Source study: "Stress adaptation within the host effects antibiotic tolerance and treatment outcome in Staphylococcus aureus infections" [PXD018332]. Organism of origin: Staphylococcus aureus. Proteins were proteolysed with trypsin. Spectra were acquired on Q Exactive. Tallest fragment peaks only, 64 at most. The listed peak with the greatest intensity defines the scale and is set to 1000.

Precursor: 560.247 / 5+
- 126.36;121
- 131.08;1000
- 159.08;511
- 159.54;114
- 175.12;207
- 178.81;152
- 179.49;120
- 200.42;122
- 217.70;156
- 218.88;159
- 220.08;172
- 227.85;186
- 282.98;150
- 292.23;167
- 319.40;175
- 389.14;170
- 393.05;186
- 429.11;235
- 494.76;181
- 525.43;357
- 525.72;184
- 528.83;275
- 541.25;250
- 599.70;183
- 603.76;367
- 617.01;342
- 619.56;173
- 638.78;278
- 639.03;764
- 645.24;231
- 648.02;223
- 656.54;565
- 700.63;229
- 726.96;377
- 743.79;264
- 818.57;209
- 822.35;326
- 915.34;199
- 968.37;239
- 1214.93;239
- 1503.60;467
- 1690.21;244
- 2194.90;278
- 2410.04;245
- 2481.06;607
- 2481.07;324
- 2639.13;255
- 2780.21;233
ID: SASAASKPHASNNASQNHDEHDNHDR
Confidence in the match: fairly confident
Other contenders: n/a
Modifications: none
Elemental formula: C109H165N43O45
Monoisotopic mass: 2796.1945 Da
Explained intensity: 31%
Cleavages seen: 7 of 25
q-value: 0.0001
Protein: Elastin-binding protein EbpS (ebpS, Q99U09)
Residues: 283-308
Measured neutral mass: 2796.199 Da
Stretches of unproven order: S1-A2, S3-A4, S6-K7, P8-A14, S15-D22, N23-D25
Ions assigned:
- a2, 131.08
- b2, 159.08
- y1, 175.12
- y4, 541.25
- y12-NH3(2+), 743.79
- y12, 1503.60
- y19, 2194.90
- y21, 2410.04
- y22, 2481.06
- y24, 2639.13